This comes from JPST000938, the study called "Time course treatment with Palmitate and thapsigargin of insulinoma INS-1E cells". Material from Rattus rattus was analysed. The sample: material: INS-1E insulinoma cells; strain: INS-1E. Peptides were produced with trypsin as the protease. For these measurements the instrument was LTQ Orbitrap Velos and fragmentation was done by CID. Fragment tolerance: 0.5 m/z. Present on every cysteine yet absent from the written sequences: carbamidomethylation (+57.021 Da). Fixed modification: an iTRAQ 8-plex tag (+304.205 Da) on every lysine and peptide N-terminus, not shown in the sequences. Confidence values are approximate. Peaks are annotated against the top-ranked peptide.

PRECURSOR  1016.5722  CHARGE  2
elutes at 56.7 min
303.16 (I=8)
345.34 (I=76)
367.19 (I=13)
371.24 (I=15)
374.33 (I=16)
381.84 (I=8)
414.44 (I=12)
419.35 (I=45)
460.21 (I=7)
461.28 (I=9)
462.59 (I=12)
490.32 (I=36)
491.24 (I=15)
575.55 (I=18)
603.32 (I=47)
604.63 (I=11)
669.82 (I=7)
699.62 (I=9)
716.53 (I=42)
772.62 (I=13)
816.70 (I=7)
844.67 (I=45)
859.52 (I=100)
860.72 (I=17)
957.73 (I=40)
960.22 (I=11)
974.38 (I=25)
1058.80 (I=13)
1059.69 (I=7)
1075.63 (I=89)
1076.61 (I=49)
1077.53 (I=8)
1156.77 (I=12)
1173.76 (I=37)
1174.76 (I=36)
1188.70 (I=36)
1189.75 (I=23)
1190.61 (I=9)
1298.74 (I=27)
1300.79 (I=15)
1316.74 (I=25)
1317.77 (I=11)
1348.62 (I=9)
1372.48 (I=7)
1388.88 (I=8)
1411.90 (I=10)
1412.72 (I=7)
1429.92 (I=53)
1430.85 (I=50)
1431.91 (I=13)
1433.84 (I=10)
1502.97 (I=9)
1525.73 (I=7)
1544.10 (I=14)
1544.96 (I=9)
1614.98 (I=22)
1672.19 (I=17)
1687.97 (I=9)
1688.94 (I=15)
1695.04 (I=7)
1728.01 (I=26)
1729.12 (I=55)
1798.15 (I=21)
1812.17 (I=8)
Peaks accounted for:
* 345.34 = y3
* 419.35 = b1
* 460.21 = y4
* 490.32 = b2
* 491.24 = b2 iso1
* 575.55 = a3
* 603.32 = b3
* 699.62 = b4-NH3
* 716.53 = b4
* 772.62 = y7
* 816.70 = a5
* 844.67 = b5
* 859.52 = y8
* 860.72 = y8 iso1
* 957.73 = b6
* 1058.80 = b7
* 1059.69 = b7 iso1
* 1075.63 = y10
* 1076.61 = y10 iso1
* 1156.77 = b8-NH3
* 1173.76 = b8
* 1188.70 = y11
* 1189.75 = y11 iso1
* 1298.74 = y12-H2O
* 1316.74 = y12
* 1317.77 = y12 iso1
* 1388.88 = b10
* 1411.90 = y13-H2O
* 1429.92 = y13
* 1430.85 = y13 iso1
* 1687.97 = b13
Ranked matches: {"NALLQLTDSQIADVAR": "99%"}
Modifications: only the fixed ones | Elemental formula: C80[13C]7H150N25[15N]O29 | Monoisotopic mass: 2031.1267 Da | Error: +1.5 ppm | Cleavages seen: 12 of 15 | Neutral mass: 2031.130 Da